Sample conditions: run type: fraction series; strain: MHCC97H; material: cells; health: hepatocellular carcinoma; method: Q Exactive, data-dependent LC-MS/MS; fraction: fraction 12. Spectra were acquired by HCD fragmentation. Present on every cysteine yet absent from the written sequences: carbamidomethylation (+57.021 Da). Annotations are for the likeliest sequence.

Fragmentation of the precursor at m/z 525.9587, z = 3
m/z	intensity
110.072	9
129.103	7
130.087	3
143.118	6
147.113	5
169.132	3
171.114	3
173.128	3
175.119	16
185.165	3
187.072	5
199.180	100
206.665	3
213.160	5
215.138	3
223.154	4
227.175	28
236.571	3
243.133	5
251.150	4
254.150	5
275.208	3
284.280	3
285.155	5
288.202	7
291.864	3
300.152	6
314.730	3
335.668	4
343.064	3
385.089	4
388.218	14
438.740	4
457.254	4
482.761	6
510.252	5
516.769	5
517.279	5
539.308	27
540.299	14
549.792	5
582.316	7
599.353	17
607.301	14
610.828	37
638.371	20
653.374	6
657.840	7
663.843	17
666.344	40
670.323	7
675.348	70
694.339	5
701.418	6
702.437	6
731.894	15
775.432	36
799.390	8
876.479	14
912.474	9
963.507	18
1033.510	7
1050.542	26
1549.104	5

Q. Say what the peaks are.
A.
175.119  y1 +R
288.202  y2 +L
539.308  y4 +NH
638.371  y5 +V
775.432  y6 +H
388.218  y6 2+
876.479  y7 +T
438.740  y7 2+
963.507  y8 +S
1050.542  y9 +S
582.316  y10 2+ +I
610.828  y11 2+ +G
675.348  y12 2+ +E
731.894  y13 2+ +L
227.175  b2 +LL
1033.510  y9-NH3
516.769  y9-H2O 2+
666.344  y12-H2O 2+
199.180  a2
143.118  internal GI-CO
171.114  internal GI
187.072  internal EG
215.138  internal LE-CO
223.154  internal HL-CO
243.133  internal LE
251.150  internal HL
110.072  imm. H

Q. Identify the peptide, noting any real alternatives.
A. LLEGISSTHVNHLR (99%)

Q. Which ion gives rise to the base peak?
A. m/z 199.180 is a2: the first 2 residues (LL), charge 1+, minus CO.

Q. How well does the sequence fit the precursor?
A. Using the theoretical m/z of 525.9582, one obtains an error of +0.9 ppm.

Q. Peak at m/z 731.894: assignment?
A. m/z 731.894 is assigned as y13 2+, that is, the last 13 residues (LEGISSTHVNHLR), charge 2+.